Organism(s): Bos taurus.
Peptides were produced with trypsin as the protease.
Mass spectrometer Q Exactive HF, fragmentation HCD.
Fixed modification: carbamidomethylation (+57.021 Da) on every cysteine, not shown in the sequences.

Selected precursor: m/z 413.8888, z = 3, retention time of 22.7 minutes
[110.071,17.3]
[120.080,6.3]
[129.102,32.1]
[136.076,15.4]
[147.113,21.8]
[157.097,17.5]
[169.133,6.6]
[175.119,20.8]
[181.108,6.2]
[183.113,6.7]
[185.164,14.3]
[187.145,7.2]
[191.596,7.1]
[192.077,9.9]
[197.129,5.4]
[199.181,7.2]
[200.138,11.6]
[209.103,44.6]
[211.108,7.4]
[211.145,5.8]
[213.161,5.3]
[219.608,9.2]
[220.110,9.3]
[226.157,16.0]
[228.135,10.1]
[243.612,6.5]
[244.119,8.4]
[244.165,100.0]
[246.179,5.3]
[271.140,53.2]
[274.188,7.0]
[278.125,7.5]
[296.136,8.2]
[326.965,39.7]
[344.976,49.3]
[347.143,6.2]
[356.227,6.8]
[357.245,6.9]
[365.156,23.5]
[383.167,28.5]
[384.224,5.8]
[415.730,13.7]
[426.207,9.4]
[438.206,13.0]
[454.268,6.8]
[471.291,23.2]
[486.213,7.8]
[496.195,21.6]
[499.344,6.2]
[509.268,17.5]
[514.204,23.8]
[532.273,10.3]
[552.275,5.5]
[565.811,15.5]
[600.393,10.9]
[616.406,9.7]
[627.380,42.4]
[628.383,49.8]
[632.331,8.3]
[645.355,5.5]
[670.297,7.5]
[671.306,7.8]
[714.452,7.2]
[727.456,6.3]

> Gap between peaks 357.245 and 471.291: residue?
The interval measures 114.046 and matches asparagine (N), residue mass 114.043.

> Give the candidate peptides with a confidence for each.
AHSSMVGVNLPK [0.99]

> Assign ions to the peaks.
  244.17 y2
  271.14 int. GVN
  209.10 b2
  627.38 y6
  129.10 y1-H2O
  383.17 b4
  514.20 b5
  365.16 b4-H2O
  471.29 y4
  147.11 y1
  496.20 b5-H2O
  110.07 imm. H
  226.16 y2-H2O
  296.14 b3
  486.21 a5
  670.30 b7
  278.13 b3-H2O
  357.25 y3
  454.27 y4-NH3
  181.11 a2
  384.22 int. GVNL

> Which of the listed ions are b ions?
b2, b3, b4, b5 and b7.

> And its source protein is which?
Phosphoglycerate kinase 1 (PGK1, Q3T0P6), residues 172 to 183.

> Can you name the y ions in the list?
y1, y2, y3, y4 and y6.